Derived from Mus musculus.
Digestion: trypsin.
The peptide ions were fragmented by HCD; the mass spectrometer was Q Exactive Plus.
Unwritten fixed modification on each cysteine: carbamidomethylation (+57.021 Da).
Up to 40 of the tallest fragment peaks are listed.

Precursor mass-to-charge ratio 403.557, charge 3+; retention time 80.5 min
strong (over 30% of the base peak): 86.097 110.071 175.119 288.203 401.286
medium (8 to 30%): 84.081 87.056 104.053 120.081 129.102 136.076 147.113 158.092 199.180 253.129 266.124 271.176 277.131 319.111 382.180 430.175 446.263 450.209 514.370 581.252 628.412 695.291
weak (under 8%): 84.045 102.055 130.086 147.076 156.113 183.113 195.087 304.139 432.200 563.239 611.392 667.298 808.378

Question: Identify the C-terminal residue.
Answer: Arginine, R.

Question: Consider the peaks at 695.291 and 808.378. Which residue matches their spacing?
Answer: Gap of 113.087 observed, consistent with residue mass 113.084 for leucine or isoleucine (L/I).

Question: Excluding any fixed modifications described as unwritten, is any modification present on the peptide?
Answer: None.

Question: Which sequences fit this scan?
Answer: AGHPSMNLLLR 0.99

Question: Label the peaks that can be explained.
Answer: 86.10 imm(L/I) | 87.06 imm(N) | 104.05 imm(M) | 110.07 imm(H) | 158.09 y1-NH3 | 175.12 y1 | 195.09 internal GH | 266.12 b3 | 271.18 y2-NH3 | 288.20 y2 | 401.29 y3 | 430.18 internal PSMN | 432.20 b5-H2O | 450.21 b5 | 514.37 y4 | 563.24 b6-H2O | 581.25 b6 | 611.39 y5-NH3 | 628.41 y5 | 667.30 a7 | 695.29 b7 | 808.38 b8

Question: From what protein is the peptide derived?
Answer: Isocitrate dehydrogenase [NAD] subunit alpha, mitochondrial (Idh3a, Q9D6R2), residues 105 to 115.

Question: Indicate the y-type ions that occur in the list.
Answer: y1, y2, y3, y4 and y5.